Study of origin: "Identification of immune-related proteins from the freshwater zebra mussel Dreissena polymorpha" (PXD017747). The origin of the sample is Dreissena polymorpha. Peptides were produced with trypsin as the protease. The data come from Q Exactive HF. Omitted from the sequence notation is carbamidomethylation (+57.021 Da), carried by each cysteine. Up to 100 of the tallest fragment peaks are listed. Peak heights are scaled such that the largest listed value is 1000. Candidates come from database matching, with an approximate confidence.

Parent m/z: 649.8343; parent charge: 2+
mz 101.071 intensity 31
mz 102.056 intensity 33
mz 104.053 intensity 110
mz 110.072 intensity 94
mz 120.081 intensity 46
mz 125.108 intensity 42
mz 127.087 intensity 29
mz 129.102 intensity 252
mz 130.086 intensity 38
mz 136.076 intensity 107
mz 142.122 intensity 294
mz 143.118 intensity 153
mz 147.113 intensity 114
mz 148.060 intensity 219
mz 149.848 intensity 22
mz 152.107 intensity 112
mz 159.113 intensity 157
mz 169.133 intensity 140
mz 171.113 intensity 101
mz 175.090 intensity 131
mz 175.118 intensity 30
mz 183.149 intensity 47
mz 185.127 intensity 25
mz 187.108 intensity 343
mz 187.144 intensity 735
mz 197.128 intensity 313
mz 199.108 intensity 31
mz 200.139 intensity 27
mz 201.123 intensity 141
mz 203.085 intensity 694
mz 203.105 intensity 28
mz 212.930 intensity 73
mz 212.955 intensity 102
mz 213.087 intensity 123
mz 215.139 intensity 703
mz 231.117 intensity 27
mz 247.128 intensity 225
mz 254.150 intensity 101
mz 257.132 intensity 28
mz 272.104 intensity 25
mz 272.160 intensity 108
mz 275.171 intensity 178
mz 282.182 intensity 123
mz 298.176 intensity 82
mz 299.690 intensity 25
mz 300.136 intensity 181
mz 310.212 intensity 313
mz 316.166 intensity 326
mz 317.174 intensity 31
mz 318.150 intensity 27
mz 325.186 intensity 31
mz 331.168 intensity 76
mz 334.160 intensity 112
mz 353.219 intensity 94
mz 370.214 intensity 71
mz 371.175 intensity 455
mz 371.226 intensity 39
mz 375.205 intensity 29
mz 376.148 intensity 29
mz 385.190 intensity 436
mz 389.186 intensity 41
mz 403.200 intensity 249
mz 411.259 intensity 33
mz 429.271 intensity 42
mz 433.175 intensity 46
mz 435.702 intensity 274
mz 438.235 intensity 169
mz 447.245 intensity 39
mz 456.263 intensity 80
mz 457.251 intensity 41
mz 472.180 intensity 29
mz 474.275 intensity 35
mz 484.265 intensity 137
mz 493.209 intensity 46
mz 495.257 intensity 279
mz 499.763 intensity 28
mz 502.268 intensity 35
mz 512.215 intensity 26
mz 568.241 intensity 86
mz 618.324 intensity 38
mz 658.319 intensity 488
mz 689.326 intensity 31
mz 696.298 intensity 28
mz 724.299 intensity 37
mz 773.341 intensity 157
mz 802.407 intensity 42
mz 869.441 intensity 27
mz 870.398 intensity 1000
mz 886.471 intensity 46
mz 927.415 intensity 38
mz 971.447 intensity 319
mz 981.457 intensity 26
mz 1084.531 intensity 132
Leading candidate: LTITPDYGYGAK
Match probability: 99%
Modifications: none | Monoisotopic mass: 1297.6554 Da | Share of listed intensity explained: 47% | Observed mass: 1297.654 Da | Residues the ladder does not order: L1-T2, G10-A11
Fragment assignments: [(129.102, "y1-H2O"), (130.086, "y1-NH3"), (136.076, "imm Y"), (147.113, "y1"), (171.113, "int. TP-CO"), (187.144, "a2"), (197.128, "b2-H2O"), (199.108, "int. TP"), (200.139, "y2-H2O"), (201.123, "y2-NH3"), (213.087, "int. PD"), (215.139, "b2"), (275.171, "y3"), (310.212, "b3-H2O"), (376.148, "int. PDY"), (411.259, "b4-H2O"), (429.271, "b4"), (433.175, "int. PDYG"), (435.702, "y8++"), (438.235, "y4"), (495.257, "y5"), (658.319, "y6"), (773.341, "y7"), (870.398, "y8"), (971.447, "y9"), (1084.531, "y10")]